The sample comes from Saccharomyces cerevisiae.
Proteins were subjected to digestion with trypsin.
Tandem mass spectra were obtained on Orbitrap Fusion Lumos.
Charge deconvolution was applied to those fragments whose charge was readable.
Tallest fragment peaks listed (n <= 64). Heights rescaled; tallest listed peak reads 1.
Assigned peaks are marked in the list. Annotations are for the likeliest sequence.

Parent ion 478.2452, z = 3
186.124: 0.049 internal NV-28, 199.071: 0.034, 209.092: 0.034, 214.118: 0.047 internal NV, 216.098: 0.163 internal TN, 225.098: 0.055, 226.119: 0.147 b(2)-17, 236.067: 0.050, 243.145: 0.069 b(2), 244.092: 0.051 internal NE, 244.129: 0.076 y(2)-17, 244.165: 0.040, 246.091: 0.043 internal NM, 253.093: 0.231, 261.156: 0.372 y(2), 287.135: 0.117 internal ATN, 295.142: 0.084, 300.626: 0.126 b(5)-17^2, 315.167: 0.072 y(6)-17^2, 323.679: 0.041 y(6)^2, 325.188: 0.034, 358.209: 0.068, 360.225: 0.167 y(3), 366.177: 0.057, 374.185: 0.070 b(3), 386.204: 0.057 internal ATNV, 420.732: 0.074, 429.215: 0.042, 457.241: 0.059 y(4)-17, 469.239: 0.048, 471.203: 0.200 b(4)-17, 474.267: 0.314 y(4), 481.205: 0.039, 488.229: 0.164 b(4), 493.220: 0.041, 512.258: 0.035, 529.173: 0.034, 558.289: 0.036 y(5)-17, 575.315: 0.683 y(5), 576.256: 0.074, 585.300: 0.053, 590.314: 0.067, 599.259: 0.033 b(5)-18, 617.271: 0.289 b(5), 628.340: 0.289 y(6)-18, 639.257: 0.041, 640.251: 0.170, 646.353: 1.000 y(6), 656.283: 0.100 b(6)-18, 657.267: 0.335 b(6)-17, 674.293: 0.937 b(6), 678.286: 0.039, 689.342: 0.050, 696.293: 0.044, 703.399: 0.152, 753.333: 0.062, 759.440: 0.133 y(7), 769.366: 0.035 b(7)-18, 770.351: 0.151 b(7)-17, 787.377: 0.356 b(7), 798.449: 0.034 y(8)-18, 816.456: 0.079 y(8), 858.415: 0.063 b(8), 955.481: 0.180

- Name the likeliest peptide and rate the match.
  KNMNEGLATNVNK
Posterior probability: 99%

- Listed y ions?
  y2, y3, y4, y5, y6, y7 and y8.